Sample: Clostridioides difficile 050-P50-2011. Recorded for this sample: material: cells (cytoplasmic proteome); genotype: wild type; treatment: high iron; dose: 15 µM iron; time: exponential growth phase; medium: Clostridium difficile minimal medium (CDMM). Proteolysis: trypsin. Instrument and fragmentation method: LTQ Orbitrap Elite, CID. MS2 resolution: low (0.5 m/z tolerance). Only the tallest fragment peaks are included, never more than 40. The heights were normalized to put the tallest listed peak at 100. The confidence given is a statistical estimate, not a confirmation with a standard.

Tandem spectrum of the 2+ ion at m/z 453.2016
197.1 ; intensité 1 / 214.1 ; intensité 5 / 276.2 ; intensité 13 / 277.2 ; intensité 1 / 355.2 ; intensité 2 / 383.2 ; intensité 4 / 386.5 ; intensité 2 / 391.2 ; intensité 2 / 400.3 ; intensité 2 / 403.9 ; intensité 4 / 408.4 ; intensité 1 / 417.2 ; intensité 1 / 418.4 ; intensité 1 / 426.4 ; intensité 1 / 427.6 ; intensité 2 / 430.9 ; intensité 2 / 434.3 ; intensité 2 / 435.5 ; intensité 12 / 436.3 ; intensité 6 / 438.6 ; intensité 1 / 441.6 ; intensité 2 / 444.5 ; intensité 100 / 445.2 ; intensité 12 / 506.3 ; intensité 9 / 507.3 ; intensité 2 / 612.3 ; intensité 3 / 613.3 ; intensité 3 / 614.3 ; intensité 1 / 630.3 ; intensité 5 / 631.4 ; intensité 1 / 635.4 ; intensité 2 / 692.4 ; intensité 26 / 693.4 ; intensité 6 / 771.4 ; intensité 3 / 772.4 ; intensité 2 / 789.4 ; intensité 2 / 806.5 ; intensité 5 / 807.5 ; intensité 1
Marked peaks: precursor-H2O^2 at 444.5; y6 at 692.4; y2 at 276.2; precursor-NH3^2 at 445.2; y4 at 506.3; y6 isotope at 693.4; b6 at 630.3; b2 at 214.1; y7 at 806.5; b4-NH3 at 383.2; y7^2 at 403.9; b6-NH3 at 613.3; b6-H2O at 612.3; y4 isotope at 507.3; y3 at 391.2; y7-NH3 at 789.4; b4 at 400.3; y7 isotope at 807.5; b6 isotope at 631.4; b6-NH3 isotope at 614.3
Proposed peptide: VNGEDDTR (99%)
Modifications: none | Theoretical neutral mass: 904.3886 Da | Mass error: +0.0 ppm | Share of listed intensity explained: 82% | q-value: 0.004 | Neutral mass: 904.389 Da | Termini: one end was not made by the enzyme